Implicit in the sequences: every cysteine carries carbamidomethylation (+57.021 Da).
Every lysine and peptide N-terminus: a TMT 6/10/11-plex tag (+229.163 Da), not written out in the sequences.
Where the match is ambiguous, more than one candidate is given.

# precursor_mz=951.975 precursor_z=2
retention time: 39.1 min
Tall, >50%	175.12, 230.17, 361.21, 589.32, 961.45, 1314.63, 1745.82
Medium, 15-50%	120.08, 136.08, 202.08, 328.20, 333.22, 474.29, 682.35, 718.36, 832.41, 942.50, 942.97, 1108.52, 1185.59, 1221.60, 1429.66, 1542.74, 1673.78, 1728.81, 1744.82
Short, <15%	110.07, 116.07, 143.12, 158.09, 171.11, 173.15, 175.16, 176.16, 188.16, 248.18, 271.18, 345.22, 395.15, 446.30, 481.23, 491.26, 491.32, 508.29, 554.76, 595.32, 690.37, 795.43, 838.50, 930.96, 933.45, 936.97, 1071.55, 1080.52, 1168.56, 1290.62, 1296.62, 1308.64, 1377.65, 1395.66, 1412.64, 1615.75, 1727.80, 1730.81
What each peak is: y1 175.12, y3 345.22, y4 508.29, y5 595.32, y6 682.35, y7 795.43, y8 942.50, y9 1071.55, y10 1185.59, y11 1314.63, y12 1429.66, y13 1542.74, b1 361.21, b2 474.29, b3 589.32, b4 718.36, b5 832.41, b6 961.45, b7 1108.52, b8 1221.60, b9 1308.64, b10 1395.66, b12 1615.75, y1-17 158.09, y2-17 271.18, y3-17 328.20, y4-17 491.26, y10-17 1168.56, y11-18 1296.62, y12-17 1412.64, b9-18 1290.62, b10-18 1377.65, a1 333.22, a2 446.30, a4 690.37, a6 933.45, a7 1080.52, prec-18^2 942.97, int(GI-28) 143.12, int(GI) 171.11, int(SSYG) 395.15, Imm-F 120.08, Imm-Y 136.08, tag ion 230.17
Assignment: MLDENEFLSSYGIR, probability 0.99
Modified residues: only the fixed ones
Monoisotopic mass: 1901.9396 Da
Matched intensity: 82%
Bonds covered: 13 of 13
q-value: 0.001

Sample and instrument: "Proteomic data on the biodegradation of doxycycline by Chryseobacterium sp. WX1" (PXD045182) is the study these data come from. This sample is of Chryseobacterium sp. P567 origin. Sample conditions: strain: WX1; material: cells; time: 24 h; medium: doxycycline degradation medium. Proteins were cut into peptides with trypsin. Spectra from Orbitrap Exploris 480, fragmentation method HCD.